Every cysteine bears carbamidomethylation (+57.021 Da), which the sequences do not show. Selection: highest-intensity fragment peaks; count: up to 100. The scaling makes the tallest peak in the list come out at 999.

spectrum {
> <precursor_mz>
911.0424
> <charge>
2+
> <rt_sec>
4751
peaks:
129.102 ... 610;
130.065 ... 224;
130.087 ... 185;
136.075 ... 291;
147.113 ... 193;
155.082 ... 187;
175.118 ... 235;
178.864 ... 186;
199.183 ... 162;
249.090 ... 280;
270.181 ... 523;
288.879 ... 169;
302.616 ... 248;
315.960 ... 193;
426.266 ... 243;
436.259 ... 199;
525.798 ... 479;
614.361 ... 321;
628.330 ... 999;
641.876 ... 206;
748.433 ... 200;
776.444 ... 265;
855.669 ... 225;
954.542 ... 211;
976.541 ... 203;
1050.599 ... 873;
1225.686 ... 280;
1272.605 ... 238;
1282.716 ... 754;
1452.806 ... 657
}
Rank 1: VGIVGIGGLGHLAIQFAAK 90%
Mods: none | Elemental formula: C85H141N23O21 | Explained intensity: 43% | Bond coverage: 8 of 18 | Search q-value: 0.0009 | Neutral mass: 1820.070 Da | Order taken from the database: V1-I3, G8-L12, A13-Q15, F16-A18
Marked peaks: y1 = 147.113; y4 = 436.259; y7 = 748.433; y12 = 1225.686; y13 = 1282.716; y13^2 = 641.876; y15 = 1452.806; y16^2 = 776.444; b3 = 270.181; b5 = 426.266; y1-NH3 = 130.087; a2 = 129.102

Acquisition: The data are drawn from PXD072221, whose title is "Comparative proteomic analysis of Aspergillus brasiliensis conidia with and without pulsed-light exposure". The sample originates from Aspergillus brasiliensis CBS 101740. The sample: strain: CBS 101740; material: conidia; treatment: untreated control; dose: 0 J/cm2. The protein sample was treated with trypsin for digestion. Instrument used: Q Exactive HF.